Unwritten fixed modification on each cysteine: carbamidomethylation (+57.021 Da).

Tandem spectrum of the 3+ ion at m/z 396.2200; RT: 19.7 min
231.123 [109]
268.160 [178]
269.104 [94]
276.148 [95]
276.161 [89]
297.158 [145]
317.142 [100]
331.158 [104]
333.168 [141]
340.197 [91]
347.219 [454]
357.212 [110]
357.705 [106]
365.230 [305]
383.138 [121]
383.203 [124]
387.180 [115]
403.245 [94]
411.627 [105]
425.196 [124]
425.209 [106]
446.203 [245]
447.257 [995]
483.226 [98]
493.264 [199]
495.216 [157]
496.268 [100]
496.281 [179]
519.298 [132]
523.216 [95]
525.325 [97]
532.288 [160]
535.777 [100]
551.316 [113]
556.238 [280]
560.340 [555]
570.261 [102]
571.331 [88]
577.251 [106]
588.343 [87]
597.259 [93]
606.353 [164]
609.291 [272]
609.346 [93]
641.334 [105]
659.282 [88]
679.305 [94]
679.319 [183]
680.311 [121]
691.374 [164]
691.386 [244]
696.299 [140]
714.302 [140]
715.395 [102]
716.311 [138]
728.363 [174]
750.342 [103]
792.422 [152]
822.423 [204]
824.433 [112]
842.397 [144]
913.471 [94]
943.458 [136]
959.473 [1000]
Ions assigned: {"y4": 447.26, "y5 +I": 560.34, "y6 +M": 691.39, "y7 +M": 822.42, "y8 +H": 959.47, "b3 +VKH": 365.23, "b4 +M": 496.27, "y9-NH3(2+)": 535.78, "b3-H2O": 347.22, "b5-H2O": 609.29}
Match: VKHMMISNVK [firm, 99%]
Molecular formula: C51H91N15O13S2
Calculated monoisotopic mass: 1185.6362 Da
Bond coverage: 5 of 9
Neutral mass: 1185.638 Da

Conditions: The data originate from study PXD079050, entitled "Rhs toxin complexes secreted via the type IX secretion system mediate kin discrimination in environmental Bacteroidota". Species: Chryseobacterium nematophagum. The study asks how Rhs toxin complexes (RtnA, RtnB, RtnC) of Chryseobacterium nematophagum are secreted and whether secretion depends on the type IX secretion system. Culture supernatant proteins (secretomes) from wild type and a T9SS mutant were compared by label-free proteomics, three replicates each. Sample details: material: culture supernatant (secreted proteins); time: overnight culture; extract: TCA precipitation. Digestion was done with trypsin. Note that the instrument was timsTOF HT.